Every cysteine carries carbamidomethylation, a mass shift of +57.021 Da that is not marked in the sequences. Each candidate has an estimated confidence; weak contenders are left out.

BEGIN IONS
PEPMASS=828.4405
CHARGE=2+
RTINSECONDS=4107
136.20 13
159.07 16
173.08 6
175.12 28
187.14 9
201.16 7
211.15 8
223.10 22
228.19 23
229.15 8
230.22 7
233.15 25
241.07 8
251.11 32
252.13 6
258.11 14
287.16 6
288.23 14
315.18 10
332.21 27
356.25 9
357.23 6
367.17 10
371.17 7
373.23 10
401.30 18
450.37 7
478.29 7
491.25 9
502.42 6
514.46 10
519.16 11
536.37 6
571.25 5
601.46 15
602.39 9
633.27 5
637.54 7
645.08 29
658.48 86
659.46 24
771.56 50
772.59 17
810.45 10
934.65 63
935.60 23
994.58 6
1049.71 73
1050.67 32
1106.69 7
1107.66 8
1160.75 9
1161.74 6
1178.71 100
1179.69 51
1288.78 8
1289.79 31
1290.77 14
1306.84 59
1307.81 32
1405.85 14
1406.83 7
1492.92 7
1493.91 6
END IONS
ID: YSVQEDYLGSLLLR (confidence 99%)
Calculated mass: 1654.8566 Da
Error: +5.9 ppm
Intensity explained: 73%
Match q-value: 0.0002
From protein: Nucleoside-diphosphate kinase (Tb10.6k15.3460, Q38AP0)
Residues: 1908-1921
Measured neutral mass: 1654.866 Da
Ion assignments: y1 175.12 | y2 288.23 | y3 401.30 | y4 514.46 | y5 601.46 | y6 658.48 | y7 771.56 | y8 934.65 | y9 1049.71 | y10 1178.71 | y11 1306.84 | y12 1405.85 | y13 1492.92 | b2 251.11 | b4 478.29 | y10-H2O 1160.75 | y11-H2O 1288.78 | y11-H2O 2+ 645.08 | b2-H2O 233.15 | b3-H2O 332.21 | a2 223.10 | a4 450.37 | y6 isotope 659.46 | y7 isotope 772.59 | y8 isotope 935.60 | y9 isotope 1050.67 | y10 isotope 1179.69 | y11 isotope 1307.81 | y12 isotope 1406.83 | y13 isotope 1493.91

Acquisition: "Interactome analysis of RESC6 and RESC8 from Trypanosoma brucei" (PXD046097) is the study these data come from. The sample was obtained from Trypanosoma brucei. Sample conditions: strain: procyclic form 29-13; material: mitochondrial extract; extract: streptavidin pulldown of biotinylated proteins; genotype: RESC8-TurboID, RESC14 RNAi. Cleaved with trypsin. The measurements used Orbitrap Fusion Lumos as the mass spectrometer and HCD for fragmentation. Fragment m/z values are accurate only to about 0.5.